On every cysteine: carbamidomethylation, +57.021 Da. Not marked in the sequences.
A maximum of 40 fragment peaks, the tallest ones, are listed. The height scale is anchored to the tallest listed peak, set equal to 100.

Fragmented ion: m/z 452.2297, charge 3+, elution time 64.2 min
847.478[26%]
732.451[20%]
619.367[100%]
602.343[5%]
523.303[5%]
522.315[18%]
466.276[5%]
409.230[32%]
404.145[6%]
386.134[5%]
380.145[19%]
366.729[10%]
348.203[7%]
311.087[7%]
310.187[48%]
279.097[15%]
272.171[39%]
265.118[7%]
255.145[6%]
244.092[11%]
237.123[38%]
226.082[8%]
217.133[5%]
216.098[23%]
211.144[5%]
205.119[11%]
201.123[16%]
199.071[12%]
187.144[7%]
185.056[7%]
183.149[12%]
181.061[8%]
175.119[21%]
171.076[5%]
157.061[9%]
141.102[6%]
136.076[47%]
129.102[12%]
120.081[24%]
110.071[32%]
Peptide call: NETYDLPLHPR, 99%
Modified residues: none
Calculated monoisotopic mass: 1353.6677 Da
Species: Bos taurus
Cleavage: one end was not made by the enzyme
Fragment annotation: y1 175.119 | y2 272.171 | y3 409.230 | y3(2+) 205.119 | y4 522.315 | y5 619.367 | y5(2+) 310.187 | y6 732.451 | y6(2+) 366.729 | y7 847.478 | b2 244.092 | y2-NH3 255.145 | y5-NH3 602.343 | b2-H2O 226.082 | a2 216.098 | LP-CO internal 183.149 | LP internal 211.144 | TY-CO internal 237.123 | TY internal 265.118 | YD internal 279.097 | PLH internal 348.203 | TYD internal 380.145 | H immonium 110.071 | Y immonium 136.076

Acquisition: The origin of the sample is Bos taurus. Conditions of this sample: material: rod outer segment membranes. Proteins were subjected to digestion with trypsin. Instrument and fragmentation method: Orbitrap Exploris 480, HCD.